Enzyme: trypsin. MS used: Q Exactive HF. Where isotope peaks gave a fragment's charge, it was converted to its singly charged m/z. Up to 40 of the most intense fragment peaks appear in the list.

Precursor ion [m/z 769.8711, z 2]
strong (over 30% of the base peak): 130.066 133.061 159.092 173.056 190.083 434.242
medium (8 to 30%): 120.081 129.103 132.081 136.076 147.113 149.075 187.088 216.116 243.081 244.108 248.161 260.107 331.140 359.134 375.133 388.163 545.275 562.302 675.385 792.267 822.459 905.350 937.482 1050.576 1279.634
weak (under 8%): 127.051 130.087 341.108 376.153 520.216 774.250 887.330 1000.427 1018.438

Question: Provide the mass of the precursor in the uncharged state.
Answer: From (m/z − 1.00728) × 2 we get 1537.728 Da.

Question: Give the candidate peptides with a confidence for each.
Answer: MQDNLDFLQWTK
Assignment confidence: 99%
Could also be: none

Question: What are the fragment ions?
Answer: 120.081 = F immonium, 129.103 = y1-H2O, 130.087 = y1-NH3, 147.113 = y1, 159.092 = W immonium, 243.081 = b2-NH3, 248.161 = y2, 260.107 = b2, 375.133 = b3, 434.242 = y3, 545.275 = y4-NH3, 562.302 = y4, 675.385 = y5, 822.459 = y6, 937.482 = y7, 1279.634 = y10

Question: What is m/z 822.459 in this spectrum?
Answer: The ion observed at m/z 822.459 is y6. It represents the last 6 residues (FLQWTK), charge 1+.

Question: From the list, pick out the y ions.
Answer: y1, y2, y3, y4, y5, y6, y7 and y10.

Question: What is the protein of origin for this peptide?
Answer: EB1 C-terminal domain-containing protein (SMACR_06655, A0A8S8ZU95), residues 44 to 55.